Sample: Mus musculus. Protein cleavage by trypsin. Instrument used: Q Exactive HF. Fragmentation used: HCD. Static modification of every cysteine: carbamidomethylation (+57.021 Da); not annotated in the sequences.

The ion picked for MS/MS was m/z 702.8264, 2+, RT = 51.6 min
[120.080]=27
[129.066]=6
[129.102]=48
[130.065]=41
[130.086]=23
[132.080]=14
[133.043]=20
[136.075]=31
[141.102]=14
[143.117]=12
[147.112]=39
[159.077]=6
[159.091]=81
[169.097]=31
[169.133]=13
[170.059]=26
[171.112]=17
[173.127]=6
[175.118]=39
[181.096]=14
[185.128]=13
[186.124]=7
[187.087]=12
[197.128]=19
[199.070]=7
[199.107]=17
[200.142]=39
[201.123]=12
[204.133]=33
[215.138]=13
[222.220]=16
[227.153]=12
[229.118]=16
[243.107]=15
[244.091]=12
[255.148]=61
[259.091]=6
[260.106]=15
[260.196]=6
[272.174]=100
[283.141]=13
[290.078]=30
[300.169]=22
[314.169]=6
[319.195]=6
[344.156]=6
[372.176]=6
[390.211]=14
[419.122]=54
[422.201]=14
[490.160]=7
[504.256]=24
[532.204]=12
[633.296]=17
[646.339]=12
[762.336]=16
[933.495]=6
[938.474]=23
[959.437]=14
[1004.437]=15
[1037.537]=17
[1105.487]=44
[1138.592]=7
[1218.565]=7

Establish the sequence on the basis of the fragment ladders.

The precursor is at m/z 702.8264, its charge is 2+, and its neutral mass is 1403.638 Da.

y series | from C-terminus | start H2O + H+ (19.018):
y1 147.112: +128.094 = K
y2 204.133: +57.021 = G
y3 390.211: +186.078 = W
y4 504.256: +114.045 = N
y5 633.296: +129.040 = E
y6 762.336: +129.040 = E
y8 1004.437: +242.101 = possibly N + Q (order not shown)
y9 1105.487: +101.050 = T
y10 1218.565: +113.078 = L/I
The last y ion falls 186.08 short of MH+, which corresponds to W

Together the steps give WLT[242.101]EENWGK, with each open stretch written as its mass. Read L as L or I.

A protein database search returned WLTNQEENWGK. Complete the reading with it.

The gap of 242.101 is NQ, calculated 242.102.
Calculated mass 1403.647 Da; observed 1403.638 Da.

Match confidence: firm, 99%
Interpreted peaks: 272.174 -> a(2)+, 159.091 -> W immonium, 129.102 -> y(1)-H2O+, 1105.487 -> y(9)+, 147.112 -> y(1)+, 204.133 -> y(2)+, 504.256 -> y(4)+, 130.086 -> y(1)-NH3+, 300.169 -> b(2)+, 633.296 -> y(5)+, 762.336 -> y(6)+, 1004.437 -> y(8)+, 390.211 -> y(3)+, 1218.565 -> y(10)+, 186.124 -> y(2)-H2O+, 344.156 -> int(TNQ)